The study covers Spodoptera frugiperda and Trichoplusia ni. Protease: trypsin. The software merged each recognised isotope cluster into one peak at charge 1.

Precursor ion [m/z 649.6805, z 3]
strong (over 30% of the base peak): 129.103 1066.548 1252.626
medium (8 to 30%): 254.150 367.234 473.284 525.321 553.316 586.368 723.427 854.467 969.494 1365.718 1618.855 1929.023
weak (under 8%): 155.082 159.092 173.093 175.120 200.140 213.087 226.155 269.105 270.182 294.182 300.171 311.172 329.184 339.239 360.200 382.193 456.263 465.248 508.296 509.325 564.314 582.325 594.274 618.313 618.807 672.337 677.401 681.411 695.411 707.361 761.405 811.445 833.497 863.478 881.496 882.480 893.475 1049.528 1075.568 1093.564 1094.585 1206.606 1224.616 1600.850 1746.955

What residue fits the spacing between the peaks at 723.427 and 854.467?
A difference of 131.040 is observed; it matches methionine (M), residue mass 131.040.

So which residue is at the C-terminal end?
R, arginine.

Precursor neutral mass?
The expression (m/z − 1.00728) × 3 evaluates to 1946.020 Da.

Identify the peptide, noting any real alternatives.
- EAKPGVLWPDMHLLANR	99%

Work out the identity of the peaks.
y9 1066.548
y10 1252.626
y14 1618.855
y7 854.467
y6 723.427
y5 586.368
PGV internal 254.150
y4 473.284
PGVL internal 367.234
PGVLW internal 553.316
y11 1365.718
y8 969.494
imm. W 159.092
PG internal 155.082
y15 1746.955
y3 360.200
b7-H2O 677.401
b7 695.411
AK internal 200.140
y9-NH3 1049.528
b3-H2O 311.172
b8-H2O 863.478
b6-H2O 564.314
MH internal 269.105
y1 175.120
b10-H2O 1075.568
b11-H2O 1206.606
KP internal 226.155
a2 173.093
PD internal 213.087
y14-H2O 1600.850
LW internal 300.171
b10 1093.564
b8 881.496
y13^2+ 761.405
b12-H2O^2+ 672.337
b6 582.325
PDMHL internal 594.274
b5-H2O 465.248
PDMHLL internal 707.361
GVLW internal 456.263
MHL internal 382.193
GVL internal 270.182
b11 1224.616
b3 329.184

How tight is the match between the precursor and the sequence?
With a calculated m/z of 649.6805, the error comes to 0.0 ppm.

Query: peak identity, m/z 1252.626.
The peak at m/z 1252.626 is y10: the last 10 residues (WPDMHLLANR), charge 1+.